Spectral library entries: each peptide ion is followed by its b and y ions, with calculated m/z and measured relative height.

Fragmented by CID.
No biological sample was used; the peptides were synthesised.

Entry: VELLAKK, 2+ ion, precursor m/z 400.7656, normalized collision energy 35
147.1128	5	y1
229.1183	48	b2
230.1681	4	y4++
275.2078	2	y2
286.7101	6	y5++
327.7129	2	b6++
342.2024	18	b3
346.2449	13	y3
351.2314	6	y6++
455.2864	3	b4
459.3289	25	y4
526.3235	6	b5
572.4130	100	y5
654.4185	2	b6
701.4556	15	y6

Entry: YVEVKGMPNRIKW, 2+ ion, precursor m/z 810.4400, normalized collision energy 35
263.1390	5	b2
333.1921	2	y2
392.1816	13	b3
446.2762	1	y3
491.2500	7	b4
565.3186	6	y9++
587.8055	2	b10++
602.3773	2	y4
614.8528	15	y10++
619.3450	2	b5
644.3475	6	b11++
676.3665	4	b6
679.3741	12	y11++
708.3950	100	b12++
716.4202	3	y5
728.9083	4	y12++
813.4730	3	y6
944.5135	8	y7
1001.5349	57	y8
1018.5026	2	b9
1129.6299	19	y9
1174.6038	3	b10
1228.6984	3	y10
1287.6877	7	b11
1357.7408	2	y11

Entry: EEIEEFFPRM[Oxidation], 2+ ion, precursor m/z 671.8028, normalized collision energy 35
259.0925	9	b2
322.1544	5	y2
372.1765	10	b3
419.2071	100	y3
486.2182	3	y7++
501.2191	4	b4
542.7603	9	y8++
566.2755	64	y4
589.2798	1	b9++
630.2617	10	b5
713.3439	34	y5
777.3301	16	b6
842.3865	17	y6
924.3986	29	b7
971.4291	15	y7
1021.4513	2	b8
1084.5132	5	y8
1177.5524	2	b9

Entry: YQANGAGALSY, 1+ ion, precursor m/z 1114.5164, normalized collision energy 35
363.1663	5	b3
382.1973	4	y3
453.2344	2	y4
477.2092	9	b4
510.2558	18	y5
534.2307	9	b5
581.2930	11	y6
605.2678	29	b6
638.3144	35	y7
662.2892	5	b7
733.3264	31	b8
752.3574	40	y8
823.3945	65	y9
846.4105	100	b9
933.4424	93	b10
951.4531	7	y10

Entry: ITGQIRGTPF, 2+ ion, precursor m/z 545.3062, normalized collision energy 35
215.1390	7	b2
263.1390	66	y2
364.1867	1	y3
400.2191	5	b4
409.7296	1	y7++
414.2403	2	b8++
421.2082	2	y4
438.2403	5	y8++
462.7667	8	b9++
488.7642	11	y9++
513.3031	5	b5
577.3093	8	y5
669.4042	9	b6
690.3933	10	y6
726.4257	3	b7
818.4519	3	y7
827.4734	100	b8
875.4734	35	y8
976.5211	4	y9